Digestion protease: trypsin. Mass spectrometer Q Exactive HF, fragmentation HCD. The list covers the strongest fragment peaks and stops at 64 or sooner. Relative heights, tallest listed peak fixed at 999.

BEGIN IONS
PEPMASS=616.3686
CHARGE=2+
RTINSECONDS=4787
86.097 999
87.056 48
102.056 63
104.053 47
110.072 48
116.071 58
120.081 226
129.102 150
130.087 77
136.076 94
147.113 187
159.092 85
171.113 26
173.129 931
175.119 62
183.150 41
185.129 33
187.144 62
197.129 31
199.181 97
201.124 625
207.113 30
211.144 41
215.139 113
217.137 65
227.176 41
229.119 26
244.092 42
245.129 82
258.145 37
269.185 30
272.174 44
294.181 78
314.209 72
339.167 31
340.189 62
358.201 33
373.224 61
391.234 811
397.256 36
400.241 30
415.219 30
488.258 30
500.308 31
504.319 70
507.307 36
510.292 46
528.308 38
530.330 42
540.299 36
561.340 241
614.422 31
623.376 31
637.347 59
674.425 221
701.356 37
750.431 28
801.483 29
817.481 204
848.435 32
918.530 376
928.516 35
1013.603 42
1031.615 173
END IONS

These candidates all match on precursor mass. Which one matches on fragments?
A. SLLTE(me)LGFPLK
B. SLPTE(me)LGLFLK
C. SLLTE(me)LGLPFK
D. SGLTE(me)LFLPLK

Option C. For the b and y ions, the match counts are 9 for A, 3 for B, 11 for C and 2 for D.

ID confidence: fairly confident
Ion assignments:
86.097	immonium L/I
120.081	immonium F
129.102	y1-H2O
130.087	y1-NH3
147.113	y1
171.113	LG internal
173.129	a2
183.150	LP-CO internal
187.144	LT-CO internal
197.129	LT-H2O internal
199.181	LL-CO internal
201.124	b2
211.144	LP internal
215.139	LT internal
227.176	LL internal
245.129	PF internal
294.181	y2
314.209	b3
340.189	LTE(me)-H2O internal
358.201	LTE(me) internal
373.224	y3-H2O
391.234	y3
400.241	y7-H2O++
415.219	TE(me)LG internal
504.319	y4
507.307	y9-H2O++
540.299	b5-H2O
561.340	y5
674.425	y6
817.481	y7
918.530	y8
1013.603	y9-H2O
1031.615	y9